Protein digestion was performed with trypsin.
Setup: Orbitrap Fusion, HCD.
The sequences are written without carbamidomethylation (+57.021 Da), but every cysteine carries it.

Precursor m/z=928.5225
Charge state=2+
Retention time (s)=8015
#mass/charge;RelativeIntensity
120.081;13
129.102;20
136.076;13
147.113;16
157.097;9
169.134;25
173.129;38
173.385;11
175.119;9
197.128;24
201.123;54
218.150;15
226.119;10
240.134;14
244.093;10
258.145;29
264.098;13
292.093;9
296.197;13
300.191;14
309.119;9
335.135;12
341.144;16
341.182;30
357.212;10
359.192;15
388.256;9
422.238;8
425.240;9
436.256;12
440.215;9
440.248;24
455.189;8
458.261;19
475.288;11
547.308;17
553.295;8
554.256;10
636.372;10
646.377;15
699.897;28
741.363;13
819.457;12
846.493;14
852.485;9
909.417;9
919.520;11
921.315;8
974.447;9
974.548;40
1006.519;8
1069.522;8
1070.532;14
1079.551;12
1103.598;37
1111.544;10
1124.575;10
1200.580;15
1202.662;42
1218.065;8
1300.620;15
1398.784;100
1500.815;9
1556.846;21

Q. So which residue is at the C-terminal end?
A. K (lysine).

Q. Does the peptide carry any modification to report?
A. No modification to report.

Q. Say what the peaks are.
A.
- 1398.78: y14
- 201.12: b2
- 1202.66: y12
- 974.55: y10
- 173.13: a2
- 1103.60: y11
- 258.15: y2-H2O
- 699.90: y14++
- 169.13: int(PV-CO)
- 440.25: b5-H2O
- 197.13: int(PV)
- 1556.85: y16
- 129.10: y1-H2O
- 458.26: b5
- 547.31: y5
- 147.11: y1
- 646.38: y6
- 300.19: b3
- 846.49: y8
- 296.20: int(PVV)
- 819.46: y17-H2O++
- 919.52: p-H2O++
- 636.37: b7-H2O
- 357.21: b4
- 425.24: int(PVVE)
- 157.10: int(VG)
- 553.30: int(PVVEGA)

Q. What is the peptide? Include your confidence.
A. TVVGTPVVEGATVVGTIEK
Confidence: 99%

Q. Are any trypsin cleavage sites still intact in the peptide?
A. It has none.

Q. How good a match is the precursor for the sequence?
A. Referenced to the computed m/z of 928.5224, the error is +0.1 ppm.